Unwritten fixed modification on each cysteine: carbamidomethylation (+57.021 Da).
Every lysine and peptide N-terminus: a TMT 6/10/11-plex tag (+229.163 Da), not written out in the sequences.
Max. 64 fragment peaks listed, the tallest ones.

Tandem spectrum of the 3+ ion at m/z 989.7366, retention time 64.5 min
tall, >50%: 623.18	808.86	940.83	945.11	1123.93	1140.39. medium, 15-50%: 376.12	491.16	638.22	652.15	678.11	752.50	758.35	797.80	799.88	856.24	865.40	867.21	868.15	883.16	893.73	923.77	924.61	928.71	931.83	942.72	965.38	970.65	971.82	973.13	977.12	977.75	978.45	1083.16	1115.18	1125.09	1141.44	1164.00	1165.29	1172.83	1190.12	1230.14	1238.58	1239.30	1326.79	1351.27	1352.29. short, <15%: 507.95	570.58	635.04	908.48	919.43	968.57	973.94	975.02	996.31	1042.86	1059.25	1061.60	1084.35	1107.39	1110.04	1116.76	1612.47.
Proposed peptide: DYDPYS[+79.9663]DGETCSQGSEDNFDK
Certainty: low, 60%
Could also be: DYDPYSDGET[+79.9663]CSQGSEDNFDK (very low, 25%); DYDPYSDGETCS[+79.9663]QGSEDNFDK (very low, 10%)
Protein's organism: Mus musculus
Neutral mass: 2966.188 Da
Ions assigned for the first candidate:
mz,ion
376.12,y(1)+
491.16,y(2)+
507.95,b(2)+
623.18,b(3)+
638.22,y(3)+
678.11,y(10)++ or b(10)-H3PO4++
752.50,y(4)+
758.35,y(11)++
797.80,b(11)-H2O++
799.88,y(12)-H2O++
808.86,y(12)++
865.40,b(13)-H3PO4++
867.21,y(5)+
868.15,y(5)+ 13C
883.16,b(5)+
893.73,b(14)-H3PO4++
942.72,b(14)++
977.12,b(15)-H2O++
996.31,y(6)+
1042.86,y(16)++
1059.25,b(17)-H3PO4++
1083.16,y(7)+
1084.35,y(7)+ 13C
1116.76,b(18)-H3PO4++
1123.93,y(18)-H3PO4++ or y(17)++
1140.39,y(8)+
1141.44,y(8)+ 13C
1164.00,y(18)-H2O++
1165.29,b(7)+ or b(18)++
1172.83,y(18)++
1190.12,b(19)-H3PO4++
1239.30,b(19)++
1351.27,b(9)+
1352.29,b(9)+ 13C
1612.47,b(11)+

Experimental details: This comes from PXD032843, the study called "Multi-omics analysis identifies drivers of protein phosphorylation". Taxon: Mus musculus. Sample conditions: strain: Collaborative Cross strains (mixed in multiplex); material: liver; treatment: fasted 6 hours; extract: Fe-NTA phosphopeptide enrichment; multiplexed samples: male and female mice of 58 Collaborative Cross strains plus pooled reference. The peptides come from proteins digested with trypsin. Ions fragmented via CID. The fragment scans are low resolution (about ±0.5 m/z).